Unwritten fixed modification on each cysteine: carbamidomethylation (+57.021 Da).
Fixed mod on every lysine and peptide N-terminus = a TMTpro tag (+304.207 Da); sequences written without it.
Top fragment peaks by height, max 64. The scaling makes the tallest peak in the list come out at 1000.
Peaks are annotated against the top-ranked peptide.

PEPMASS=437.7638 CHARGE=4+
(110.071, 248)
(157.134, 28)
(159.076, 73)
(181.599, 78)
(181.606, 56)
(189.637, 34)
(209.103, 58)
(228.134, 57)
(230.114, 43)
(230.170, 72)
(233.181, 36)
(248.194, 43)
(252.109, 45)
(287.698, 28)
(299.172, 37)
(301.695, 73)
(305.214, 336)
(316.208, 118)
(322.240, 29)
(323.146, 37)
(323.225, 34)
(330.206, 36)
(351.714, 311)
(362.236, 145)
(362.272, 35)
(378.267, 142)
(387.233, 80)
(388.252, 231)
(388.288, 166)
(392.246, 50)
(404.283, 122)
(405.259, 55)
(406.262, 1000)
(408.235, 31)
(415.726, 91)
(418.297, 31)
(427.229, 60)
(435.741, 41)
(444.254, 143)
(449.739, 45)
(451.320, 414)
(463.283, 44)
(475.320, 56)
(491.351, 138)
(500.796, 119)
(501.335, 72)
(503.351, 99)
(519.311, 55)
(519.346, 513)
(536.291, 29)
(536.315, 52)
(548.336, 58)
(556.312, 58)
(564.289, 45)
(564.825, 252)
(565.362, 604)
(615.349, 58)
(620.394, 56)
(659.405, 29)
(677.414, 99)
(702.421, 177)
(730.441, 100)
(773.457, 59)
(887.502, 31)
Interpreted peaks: 406.26 b1; 565.36 y2; 519.35 b2; 451.32 y1; 305.21 cleaved tag; 351.71 y3^2; 564.83 y8^2; 110.07 immonium H; 702.42 y3; 444.25 y5^2; 378.27 a1; 491.35 a2; 500.80 y6^2; 730.44 b5-H2O; 677.41 b4; 387.23 y4^2; 159.08 int TG; 501.34 b2-H2O; 773.46 y4; 209.10 int AH; 615.35 y9^2; 556.31 y8-NH3^2; 548.34 y2-NH3; 228.13 int LN; 620.39 b3; 536.32 y7^2; 252.11 int HN; 230.11 int TGA; 435.74 y5-NH3^2; 299.17 int ALN; 323.15 int NAH; 887.50 y5; 659.41 b4-H2O
Hits:
#1 TLTGALNAHNK (0.99)
Precursor mass error: +1.3 ppm | Cleavages seen: 10 of 10 | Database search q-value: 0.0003 | Residues the ladder does not order: none

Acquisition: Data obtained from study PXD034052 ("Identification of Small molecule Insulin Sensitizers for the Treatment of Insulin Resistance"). organism=Mus musculus. The peptides come from proteins digested with trypsin. Instrument and fragmentation method: Orbitrap Eclipse, HCD.